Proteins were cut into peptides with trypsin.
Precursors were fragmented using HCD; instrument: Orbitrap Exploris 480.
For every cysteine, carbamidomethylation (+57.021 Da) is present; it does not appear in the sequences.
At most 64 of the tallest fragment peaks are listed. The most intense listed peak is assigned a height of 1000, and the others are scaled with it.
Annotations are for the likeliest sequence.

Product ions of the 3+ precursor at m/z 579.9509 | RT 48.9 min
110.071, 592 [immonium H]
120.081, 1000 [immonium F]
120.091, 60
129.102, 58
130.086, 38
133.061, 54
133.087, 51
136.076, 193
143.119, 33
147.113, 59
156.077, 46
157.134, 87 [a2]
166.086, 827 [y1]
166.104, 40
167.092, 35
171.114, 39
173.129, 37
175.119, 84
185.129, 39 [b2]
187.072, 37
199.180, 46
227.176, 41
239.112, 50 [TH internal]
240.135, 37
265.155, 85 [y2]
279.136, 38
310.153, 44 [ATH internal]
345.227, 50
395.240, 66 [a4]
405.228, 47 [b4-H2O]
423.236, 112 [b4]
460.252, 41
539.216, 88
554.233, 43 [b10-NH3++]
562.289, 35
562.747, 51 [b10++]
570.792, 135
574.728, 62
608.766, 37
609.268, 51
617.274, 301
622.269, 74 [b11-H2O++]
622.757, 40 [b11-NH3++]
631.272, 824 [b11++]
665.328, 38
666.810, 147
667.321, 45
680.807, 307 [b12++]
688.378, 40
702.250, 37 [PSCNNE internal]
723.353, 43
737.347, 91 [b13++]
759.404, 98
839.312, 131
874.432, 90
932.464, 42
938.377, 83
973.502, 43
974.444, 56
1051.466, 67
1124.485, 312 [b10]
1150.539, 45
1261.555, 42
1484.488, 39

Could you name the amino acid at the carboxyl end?
Phenylalanine, symbol F.

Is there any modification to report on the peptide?
No reportable modification.

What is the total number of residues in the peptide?
Residue count: 15.

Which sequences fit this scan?
LATHPSCNNEHVIVF
How sure: 99%

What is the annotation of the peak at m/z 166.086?
m/z 166.086 is identified as y1, representing the last residue (F), charge 1+.

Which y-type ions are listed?
y1 and y2.

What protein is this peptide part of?
Cubilin (CUBN, O60494), residues 2499 to 2513.